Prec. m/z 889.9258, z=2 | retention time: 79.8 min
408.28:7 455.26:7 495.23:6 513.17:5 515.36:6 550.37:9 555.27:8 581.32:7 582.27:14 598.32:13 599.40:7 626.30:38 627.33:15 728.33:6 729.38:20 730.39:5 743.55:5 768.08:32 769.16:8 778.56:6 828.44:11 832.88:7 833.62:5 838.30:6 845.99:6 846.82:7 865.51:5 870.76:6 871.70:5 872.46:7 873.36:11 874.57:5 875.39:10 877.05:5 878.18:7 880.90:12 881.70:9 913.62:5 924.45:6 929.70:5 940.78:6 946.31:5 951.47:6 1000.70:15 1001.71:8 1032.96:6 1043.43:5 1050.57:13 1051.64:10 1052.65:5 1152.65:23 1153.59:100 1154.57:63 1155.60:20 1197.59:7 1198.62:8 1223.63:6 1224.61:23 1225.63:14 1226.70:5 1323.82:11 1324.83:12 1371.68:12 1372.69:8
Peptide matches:
1) MLYFAPDLVFN[Deamidated]EYR - high
Modifications: deamidation on N11
Elemental formula: C85H119N17O23S
Monoisotopic mass: 1777.8385 Da
Precursor error: -0.8 ppm
Backbone bonds with an ion: 8 of 13
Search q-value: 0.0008
Species: Homo sapiens
Ions assigned:
408.28 7 b3
455.26 7 ?
495.23 6 ?
513.17 5 ?
515.36 6 ?
550.37 9 ?
555.27 8 b4
581.32 7 ?
582.27 14 y4
598.32 13 a5
599.40 7 ?
626.30 38 b5
627.33 15 b5 isotope
728.33 6 ?
729.38 20 y5
730.39 5 y5 isotope
743.55 5 ?
768.08 32 y12 2+
769.16 8 ?
778.56 6 ?
828.44 11 y6
832.88 7 ?
833.62 5 ?
838.30 6 b7
845.99 6 ?
846.82 7 ?
865.51 5 ?
870.76 6 ?
871.70 5 ?
872.46 7 ?
873.36 11 ?
874.57 5 ?
875.39 10 ?
877.05 5 ?
878.18 7 ?
880.90 12 precursor-H2O 2+
881.70 9 ?
913.62 5 ?
924.45 6 y7-NH3
929.70 5 ?
940.78 6 ?
946.31 5 ?
951.47 6 b8
1000.70 15 ?
1001.71 8 ?
1032.96 6 ?
1043.43 5 ?
1050.57 13 b9
1051.64 10 b9 isotope
1052.65 5 ?
1152.65 23 ?
1153.59 100 y9
1154.57 63 y9 isotope
1155.60 20 ?
1197.59 7 b10
1198.62 8 ?
1223.63 6 ?
1224.61 23 y10
1225.63 14 y10 isotope
1226.70 5 ?
1323.82 11 ?
1324.83 12 ?
1371.68 12 y11
1372.69 8 y11 isotope

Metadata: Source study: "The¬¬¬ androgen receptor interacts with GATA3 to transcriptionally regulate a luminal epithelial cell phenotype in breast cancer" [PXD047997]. Sample: Homo sapiens. Conditions of this sample: material: breast cancer cell line chromatin; extract: chromatin immunoprecipitation (RIME). The proteins underwent trypsin digestion. Tandem mass spectra were obtained on LTQ Orbitrap Velos by means of CID fragmentation. Fragment masses are of low resolution, good to about 0.5 m/z.